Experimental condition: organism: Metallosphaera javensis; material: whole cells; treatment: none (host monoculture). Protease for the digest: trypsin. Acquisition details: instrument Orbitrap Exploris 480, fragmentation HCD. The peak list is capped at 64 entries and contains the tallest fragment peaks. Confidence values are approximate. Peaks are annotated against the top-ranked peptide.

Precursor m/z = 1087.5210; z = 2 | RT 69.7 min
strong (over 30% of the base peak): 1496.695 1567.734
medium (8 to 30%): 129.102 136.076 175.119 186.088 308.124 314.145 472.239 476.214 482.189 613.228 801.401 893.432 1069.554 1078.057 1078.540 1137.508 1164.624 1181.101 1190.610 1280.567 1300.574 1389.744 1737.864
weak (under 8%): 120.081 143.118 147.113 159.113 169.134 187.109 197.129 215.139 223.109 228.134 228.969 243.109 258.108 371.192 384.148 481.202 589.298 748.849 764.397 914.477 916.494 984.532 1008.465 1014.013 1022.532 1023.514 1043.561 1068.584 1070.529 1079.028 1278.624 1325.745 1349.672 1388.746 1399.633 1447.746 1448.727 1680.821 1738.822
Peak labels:
- 1496.695: y12
- 1567.734: y13
- 1300.574: y10
- 476.214: b5-H2O
- 136.076: imm Y
- 175.119: y1
- 893.432: y7
- 308.124: int. SYG
- 1137.508: y9
- 1008.465: y8
- 187.109: b2
- 159.113: a2
- 169.134: int. PV-CO
- 764.397: y6
- 197.129: int. PV
- 1399.633: y11
- 1680.821: y14
- 589.298: b6-H2O
- 748.849: y12++
Candidate: SVSYGIAPVYEDEALEM(diox)LR
Posterior probability: 0.85
Molecular formula: C95H148N22O34S | Error: +1.2 ppm | Share of listed intensity explained: 45% | Cleavages seen: 11 of 18